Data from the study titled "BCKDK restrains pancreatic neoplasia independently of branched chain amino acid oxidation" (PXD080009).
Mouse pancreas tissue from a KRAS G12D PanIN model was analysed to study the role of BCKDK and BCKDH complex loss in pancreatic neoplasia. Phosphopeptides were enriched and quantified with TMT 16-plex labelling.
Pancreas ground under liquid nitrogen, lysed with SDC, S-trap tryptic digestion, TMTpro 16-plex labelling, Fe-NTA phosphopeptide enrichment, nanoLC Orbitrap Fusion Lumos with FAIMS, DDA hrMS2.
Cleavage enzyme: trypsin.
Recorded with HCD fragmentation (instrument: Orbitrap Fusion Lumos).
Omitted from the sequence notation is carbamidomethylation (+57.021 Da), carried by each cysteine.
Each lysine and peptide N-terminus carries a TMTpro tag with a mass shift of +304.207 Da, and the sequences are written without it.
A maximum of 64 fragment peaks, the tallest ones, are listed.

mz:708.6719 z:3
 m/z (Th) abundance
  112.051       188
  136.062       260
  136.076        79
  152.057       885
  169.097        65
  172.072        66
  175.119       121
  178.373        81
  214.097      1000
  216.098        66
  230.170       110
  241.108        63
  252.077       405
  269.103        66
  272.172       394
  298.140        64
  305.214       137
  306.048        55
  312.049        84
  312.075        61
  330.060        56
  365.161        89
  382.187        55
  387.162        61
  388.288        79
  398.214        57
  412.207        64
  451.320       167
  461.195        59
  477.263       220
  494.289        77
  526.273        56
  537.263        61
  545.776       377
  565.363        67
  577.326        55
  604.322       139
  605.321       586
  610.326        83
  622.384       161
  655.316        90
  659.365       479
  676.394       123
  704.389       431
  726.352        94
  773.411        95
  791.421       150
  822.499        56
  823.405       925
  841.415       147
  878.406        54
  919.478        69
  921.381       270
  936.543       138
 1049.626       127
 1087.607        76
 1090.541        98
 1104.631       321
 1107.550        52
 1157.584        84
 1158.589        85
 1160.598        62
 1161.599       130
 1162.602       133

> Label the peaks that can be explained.
175.119,y1 +R
272.172,y2 +P
921.381,y8
461.195,y8^2
477.263,b2 +GD
605.321,b3 +Q
704.389,b4 +V
791.421,b5 +S
919.478,b6 +Q
1090.541,b8 +NG
398.214,y4-H3PO4
526.273,y5-H3PO4
655.316,y6-H3PO4
726.352,y7-H3PO4
823.405,y8-H3PO4
412.207,y8-H3PO4^2
1107.550,y11-H3PO4
773.411,b5-H2O
577.326,a3
676.394,a4
298.140,PAE internal
387.162,SQNG internal
305.214,cleaved tag

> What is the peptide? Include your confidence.
1. GDQVSQNGLPAEQGS(ph)PR, 99%

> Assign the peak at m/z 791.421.
m/z 791.421 represents b5, namely the first 5 residues (GDQVS), charge 1+.